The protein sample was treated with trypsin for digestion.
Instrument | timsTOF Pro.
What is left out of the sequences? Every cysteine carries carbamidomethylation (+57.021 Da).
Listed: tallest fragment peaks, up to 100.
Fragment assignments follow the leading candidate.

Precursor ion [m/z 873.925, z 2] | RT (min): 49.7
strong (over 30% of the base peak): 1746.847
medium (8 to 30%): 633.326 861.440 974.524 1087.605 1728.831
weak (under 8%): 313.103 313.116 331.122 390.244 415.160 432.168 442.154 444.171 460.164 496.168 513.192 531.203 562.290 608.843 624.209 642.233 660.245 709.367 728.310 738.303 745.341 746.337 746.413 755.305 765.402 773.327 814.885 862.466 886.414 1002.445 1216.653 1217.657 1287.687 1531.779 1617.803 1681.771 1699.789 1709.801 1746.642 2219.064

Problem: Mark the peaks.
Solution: b3-H2O (313.12) | b3 (331.12) | y3 (390.24) | a4 (432.17) | b4-H2O (442.15) | internal-NEAE (444.17) | b4 (460.16) | b5-H2O (513.19) | b5 (531.20) | y5 (562.29) | y6 (633.33) | b6-H2O (642.23) | b6 (660.25) | y7 (746.41) | b7 (773.33) | y8 (861.44) | b8 (886.41) | y9 (974.52) | y10 (1087.61) | y11 (1216.65) | y12 (1287.69) | y15 (1617.80) | parent (1746.85)

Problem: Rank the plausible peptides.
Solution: ESNEAELLDIAGDSKR
Estimated confidence: very strong
Alternatives: none

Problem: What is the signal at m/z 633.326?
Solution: The annotation at m/z 633.326 is y6, which stands for the last 6 residues (AGDSKR), charge 1+.

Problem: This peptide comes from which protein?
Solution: VWFA domain-containing protein (A0A8C9XHF1, Sander lucioperca), residues 761 to 776.

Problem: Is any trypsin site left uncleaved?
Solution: Yes, 1; the enzyme did not cut after K15.